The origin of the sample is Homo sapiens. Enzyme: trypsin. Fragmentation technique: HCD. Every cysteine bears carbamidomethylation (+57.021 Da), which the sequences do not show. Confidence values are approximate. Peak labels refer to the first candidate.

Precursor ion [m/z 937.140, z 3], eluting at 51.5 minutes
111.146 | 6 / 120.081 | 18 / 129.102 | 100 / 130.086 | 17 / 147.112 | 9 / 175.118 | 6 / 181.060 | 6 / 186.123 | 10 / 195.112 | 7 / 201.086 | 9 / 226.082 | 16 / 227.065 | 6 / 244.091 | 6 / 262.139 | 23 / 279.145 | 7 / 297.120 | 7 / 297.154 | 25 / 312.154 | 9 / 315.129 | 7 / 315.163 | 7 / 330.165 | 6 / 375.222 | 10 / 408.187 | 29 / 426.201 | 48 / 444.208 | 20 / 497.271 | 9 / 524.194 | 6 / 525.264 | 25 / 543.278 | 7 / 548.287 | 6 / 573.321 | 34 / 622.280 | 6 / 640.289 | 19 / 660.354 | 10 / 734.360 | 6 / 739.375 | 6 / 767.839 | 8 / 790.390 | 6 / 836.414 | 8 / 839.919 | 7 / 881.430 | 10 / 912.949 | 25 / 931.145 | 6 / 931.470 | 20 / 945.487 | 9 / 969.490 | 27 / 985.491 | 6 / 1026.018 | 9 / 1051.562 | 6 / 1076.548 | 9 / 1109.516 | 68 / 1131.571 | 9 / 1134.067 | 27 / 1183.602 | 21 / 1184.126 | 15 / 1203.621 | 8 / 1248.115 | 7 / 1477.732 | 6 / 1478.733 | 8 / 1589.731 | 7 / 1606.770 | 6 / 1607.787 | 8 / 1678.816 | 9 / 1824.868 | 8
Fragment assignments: {"120.081": "immonium F", "129.102": "y1-H2O", "130.086": "y1-NH3", "147.112": "y1", "186.123": "internal-GK", "201.086": "internal-AE", "262.139": "y2", "297.154": "b3-H2O", "312.154": "internal-DTI-H2O", "315.163": "b3", "330.165": "internal-DTI", "375.222": "y3", "426.201": "b4-H2O", "444.208": "b4", "525.264": "b5-H2O", "543.278": "b5", "573.321": "y5", "640.289": "b6-H2O", "660.354": "y6", "739.375": "y12++", "839.919": "b15++", "912.949": "y15++", "931.145": "parent-H2O+++", "931.470": "parent-NH3+++", "945.487": "y8", "969.490": "y16++", "1026.018": "y17++", "1076.548": "y18++", "1131.571": "y9", "1134.067": "y19++", "1183.602": "y20++", "1203.621": "b11", "1248.115": "y21++", "1477.732": "y12", "1478.733": "y12 iso1", "1589.731": "y13-NH3", "1606.770": "y13", "1607.787": "b14", "1678.816": "b15", "1824.868": "y15"}
Candidate: EGKEVDTILFAEFQAWRESPTLDK, probability 99%
PTMs: none
Calculated mass: 2808.3970 Da
Explained intensity: 71%
Protein: Guanine nucleotide exchange factor for Rab-3A (RAB3IL1, Q8TBN0)
Residues: 216-239
Organism: Homo sapiens
Residues the ladder does not order: E1-K3, F10-A11, F13-Q14, R17-E18, P20-T21